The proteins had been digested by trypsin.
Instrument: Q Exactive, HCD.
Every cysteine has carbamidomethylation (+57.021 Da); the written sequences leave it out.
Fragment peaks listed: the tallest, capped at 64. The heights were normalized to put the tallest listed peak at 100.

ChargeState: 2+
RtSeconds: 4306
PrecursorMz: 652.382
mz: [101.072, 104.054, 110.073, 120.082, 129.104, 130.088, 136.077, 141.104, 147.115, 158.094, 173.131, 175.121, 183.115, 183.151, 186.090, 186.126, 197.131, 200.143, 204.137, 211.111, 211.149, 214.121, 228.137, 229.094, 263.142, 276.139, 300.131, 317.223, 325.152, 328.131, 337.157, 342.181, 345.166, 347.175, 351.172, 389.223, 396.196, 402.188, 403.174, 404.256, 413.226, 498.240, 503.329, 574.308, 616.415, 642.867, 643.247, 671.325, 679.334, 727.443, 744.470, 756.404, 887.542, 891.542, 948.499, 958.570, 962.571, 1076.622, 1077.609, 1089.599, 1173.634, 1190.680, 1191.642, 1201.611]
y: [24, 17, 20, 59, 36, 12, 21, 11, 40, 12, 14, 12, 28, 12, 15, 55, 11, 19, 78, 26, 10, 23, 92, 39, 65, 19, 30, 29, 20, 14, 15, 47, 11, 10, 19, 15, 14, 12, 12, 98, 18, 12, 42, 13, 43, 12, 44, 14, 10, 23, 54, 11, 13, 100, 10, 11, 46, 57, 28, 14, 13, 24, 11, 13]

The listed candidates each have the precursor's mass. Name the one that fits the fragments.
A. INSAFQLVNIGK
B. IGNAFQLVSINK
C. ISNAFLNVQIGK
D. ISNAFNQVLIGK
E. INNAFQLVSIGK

E (INNAFQLVSIGK).

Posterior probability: 99%
Annotated peaks:
  101.07 immonium Q
  120.08 immonium F
  129.10 y1-H2O
  130.09 y1-NH3
  147.12 y1
  158.09 internal NA-CO
  186.09 internal NA
  186.13 y2-H2O
  200.14 a2
  204.14 y2
  211.11 b2-NH3
  228.14 b2
  229.09 internal NN
  276.14 internal FQ
  317.22 y3
  325.15 b3-NH3
  342.18 b3
  347.18 internal AFQ
  389.22 internal FQL
  396.20 b4-NH3
  404.26 y4
  413.23 b4
  503.33 y5
  616.42 y6
  671.33 b6-NH3
  727.44 y7-NH3
  744.47 y7
  891.54 y8
  962.57 y9
  1076.62 y10
  1173.63 y11-NH3
  1190.68 y11